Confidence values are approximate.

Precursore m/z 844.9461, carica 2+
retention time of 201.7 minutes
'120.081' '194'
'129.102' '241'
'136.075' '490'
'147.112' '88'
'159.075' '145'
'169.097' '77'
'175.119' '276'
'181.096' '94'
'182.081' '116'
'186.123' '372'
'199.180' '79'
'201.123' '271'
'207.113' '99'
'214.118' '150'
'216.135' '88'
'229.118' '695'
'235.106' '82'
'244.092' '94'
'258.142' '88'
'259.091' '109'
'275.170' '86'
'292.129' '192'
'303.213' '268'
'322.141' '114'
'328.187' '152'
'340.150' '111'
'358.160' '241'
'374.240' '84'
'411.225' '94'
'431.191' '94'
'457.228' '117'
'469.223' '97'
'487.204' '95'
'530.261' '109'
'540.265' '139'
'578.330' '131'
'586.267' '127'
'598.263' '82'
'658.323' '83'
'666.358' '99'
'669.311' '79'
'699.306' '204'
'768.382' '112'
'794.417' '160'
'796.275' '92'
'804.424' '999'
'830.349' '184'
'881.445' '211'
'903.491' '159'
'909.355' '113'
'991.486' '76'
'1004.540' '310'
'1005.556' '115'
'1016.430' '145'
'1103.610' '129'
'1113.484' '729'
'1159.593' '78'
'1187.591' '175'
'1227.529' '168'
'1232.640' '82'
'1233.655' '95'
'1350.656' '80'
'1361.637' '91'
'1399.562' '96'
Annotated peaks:
147.112  y1 +K
275.170  y2 +Q
374.240  y3 +V
578.330  y5 +GF
804.424  y7 +PE
903.491  y8 +V
1004.540  y9 +T
1103.610  y10 +V
1232.640  y11 +E
229.118  b2 +VE
328.187  b3 +V
457.228  b4 +E
586.267  b5 +E
129.102  y1-H2O
258.142  y2-NH3
768.382  b7-H2O
201.123  a2
340.150  internal-EVE-H2O
358.160  internal-EVE
431.191  internal-PEGF
487.204  internal-EVEE
530.261  internal-PEGFV
120.081  immonium F
Top hit: VEVEEVTVPEGFVQK, probability 90%
Monoisotopic mass: 1687.8669 Da; Matched intensity: 43%; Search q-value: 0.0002; Neutral mass: 1687.878 Da; Order taken from the database: V1-E2, P9-E10, G11-F12

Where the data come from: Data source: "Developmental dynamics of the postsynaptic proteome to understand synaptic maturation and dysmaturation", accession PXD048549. The study covers Callithrix jacchus and Mus musculus. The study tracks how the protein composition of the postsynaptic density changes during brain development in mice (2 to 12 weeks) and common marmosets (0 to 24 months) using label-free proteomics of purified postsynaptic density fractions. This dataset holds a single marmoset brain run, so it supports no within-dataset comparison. Experimental condition: health: normal; time: adult; extract: postsynaptic density fraction. Digestion of the proteins employed trypsin. Mass spectrometer Q Exactive HF-X, fragmentation HCD.